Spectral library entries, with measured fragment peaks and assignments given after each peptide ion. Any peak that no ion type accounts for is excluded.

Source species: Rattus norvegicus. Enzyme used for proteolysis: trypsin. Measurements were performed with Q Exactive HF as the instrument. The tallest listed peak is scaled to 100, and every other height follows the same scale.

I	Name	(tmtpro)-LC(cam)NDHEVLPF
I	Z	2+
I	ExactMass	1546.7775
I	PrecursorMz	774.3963
mz=110.071; abundance=28; assignment=Imm-H
mz=120.081; abundance=2; assignment=Imm-F
mz=183.149; abundance=1; assignment=internal-LP-28
mz=211.144; abundance=1; assignment=internal-LP
mz=263.139; abundance=20; assignment=y2
mz=267.109; abundance=2; assignment=internal-HE
mz=305.214; abundance=3; assignment=whole tag
mz=376.223; abundance=2; assignment=y3
mz=390.303; abundance=2; assignment=a1
mz=418.298; abundance=6; assignment=b1
mz=463.727; abundance=2; assignment=b5-18^2
mz=577.783; abundance=2; assignment=b7-18^2
mz=578.329; abundance=3; assignment=b2
mz=692.372; abundance=3; assignment=b3
mz=807.399; abundance=41; assignment=b4
mz=916.463; abundance=39; assignment=a5
mz=927.431; abundance=1; assignment=b5-17
mz=944.457; abundance=49; assignment=b5
mz=1045.505; abundance=25; assignment=a6
mz=1056.474; abundance=3; assignment=b6-17
mz=1073.500; abundance=100; assignment=b6
mz=1144.574; abundance=10; assignment=a7
mz=1172.569; abundance=23; assignment=b7
mz=1285.654; abundance=4; assignment=b8
Conf.: 99%